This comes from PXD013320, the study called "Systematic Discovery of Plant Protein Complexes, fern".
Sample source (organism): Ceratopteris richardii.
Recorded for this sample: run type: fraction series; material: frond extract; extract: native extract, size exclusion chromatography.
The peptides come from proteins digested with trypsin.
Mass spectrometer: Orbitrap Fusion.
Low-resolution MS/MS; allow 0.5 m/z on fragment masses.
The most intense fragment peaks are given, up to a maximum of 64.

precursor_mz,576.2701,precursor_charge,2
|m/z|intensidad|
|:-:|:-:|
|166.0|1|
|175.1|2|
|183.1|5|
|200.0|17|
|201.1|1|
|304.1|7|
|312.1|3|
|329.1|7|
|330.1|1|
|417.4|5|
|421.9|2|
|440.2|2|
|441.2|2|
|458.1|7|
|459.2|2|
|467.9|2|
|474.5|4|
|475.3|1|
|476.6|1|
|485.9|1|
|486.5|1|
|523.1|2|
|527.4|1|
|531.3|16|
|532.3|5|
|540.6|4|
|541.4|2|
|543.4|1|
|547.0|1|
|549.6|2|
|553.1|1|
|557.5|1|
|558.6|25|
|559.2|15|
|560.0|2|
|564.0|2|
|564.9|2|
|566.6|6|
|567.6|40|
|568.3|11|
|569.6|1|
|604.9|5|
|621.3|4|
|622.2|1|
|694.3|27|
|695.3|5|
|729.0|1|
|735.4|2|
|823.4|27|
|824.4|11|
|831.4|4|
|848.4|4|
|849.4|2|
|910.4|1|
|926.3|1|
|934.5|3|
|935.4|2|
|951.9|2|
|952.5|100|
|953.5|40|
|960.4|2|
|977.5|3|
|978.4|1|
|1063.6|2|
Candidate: AQEEYNIER
Estimated probability: 99%
Chemical formula: C48H74N14O19; Calculated monoisotopic mass: 1150.5255 Da; Mass error: +0.2 ppm; Cleavages seen: 8 of 8; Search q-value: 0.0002; Observed mass: 1150.526 Da; Order not fixed by the main ion series: none
Assignments: 183.1 b2-17, 200.0 b2, 304.1 y2, 312.1 b3-17, 329.1 b3, 417.4 y3, 458.1 b4, 459.2 b4 13C, 531.3 y4, 532.3 y4 13C, 540.6 y8^2+, 567.6 precursor-18^2+, 621.3 b5, 622.2 b5 13C, 694.3 y5, 695.3 y5 13C, 735.4 b6, 823.4 y6, 824.4 y6 13C, 831.4 b7-17, 848.4 b7, 849.4 b7 13C, 934.5 y7-18, 952.5 y7, 953.5 y7 13C, 960.4 b8-17, 977.5 b8, 978.4 b8 13C